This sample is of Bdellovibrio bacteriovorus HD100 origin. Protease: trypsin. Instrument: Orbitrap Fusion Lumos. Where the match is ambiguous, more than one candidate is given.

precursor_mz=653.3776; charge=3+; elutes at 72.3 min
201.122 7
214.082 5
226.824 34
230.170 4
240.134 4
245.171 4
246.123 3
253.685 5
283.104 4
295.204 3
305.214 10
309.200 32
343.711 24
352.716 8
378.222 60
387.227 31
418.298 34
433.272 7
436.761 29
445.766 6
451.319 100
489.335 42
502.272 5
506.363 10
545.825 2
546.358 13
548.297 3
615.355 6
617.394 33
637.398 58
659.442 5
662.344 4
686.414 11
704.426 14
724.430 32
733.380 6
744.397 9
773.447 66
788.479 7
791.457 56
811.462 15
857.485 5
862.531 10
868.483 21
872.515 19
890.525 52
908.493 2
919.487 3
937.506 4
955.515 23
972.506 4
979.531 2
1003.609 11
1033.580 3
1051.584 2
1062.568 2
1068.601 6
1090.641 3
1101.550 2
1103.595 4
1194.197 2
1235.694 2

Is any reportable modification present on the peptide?
Yes. To report: a TMTpro tag on the N-terminus and a TMTpro tag on K13.

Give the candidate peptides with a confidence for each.
[TMTpro]-LAQSSVLSGSSWK[TMTpro]
How sure: confident, 99%
Alternatives: none

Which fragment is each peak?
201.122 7 internal-LS
214.082 5 unknown
226.824 34 unknown
230.170 4 unknown
240.134 4 unknown
245.171 4 unknown
246.123 3 unknown
253.685 5 unknown
283.104 4 unknown
295.204 3 unknown
305.214 10 whole tag
309.200 32 unknown
343.711 24 unknown
352.716 8 unknown
378.222 60 unknown
387.227 31 unknown
418.298 34 b1
433.272 7 unknown
436.761 29 unknown
445.766 6 unknown
451.319 100 y1
489.335 42 b2
502.272 5 unknown
506.363 10 unknown
545.825 2 unknown
546.358 13 unknown
548.297 3 unknown
615.355 6 unknown
617.394 33 b3
637.398 58 y2
659.442 5 unknown
662.344 4 unknown
686.414 11 b4-H2O
704.426 14 b4
724.430 32 y3
733.380 6 unknown
744.397 9 unknown
773.447 66 b5-H2O
788.479 7 unknown
791.457 56 b5
811.462 15 y4
857.485 5 unknown
862.531 10 a6
868.483 21 y5
872.515 19 b6-H2O
890.525 52 b6
908.493 2 unknown
919.487 3 unknown
937.506 4 y6-H2O
955.515 23 y6
972.506 4 unknown
979.531 2 unknown
1003.609 11 b7
1033.580 3 unknown
1051.584 2 unknown
1062.568 2 unknown
1068.601 6 y7
1090.641 3 b8
1101.550 2 unknown
1103.595 4 unknown
1194.197 2 unknown
1235.694 2 unknown
Looks chimeric with: [TMTpro]-QLLEAEDLEIQAQR, 3+, precursor 654.03. Ions: y4 = 502.272; b2 = 546.358; y5 = 615.355; b3 = 659.442; y6 = 744.397; b4 = 788.479; y7 = 857.485; y8 = 972.506; y9 = 1101.550; b7 = 1103.595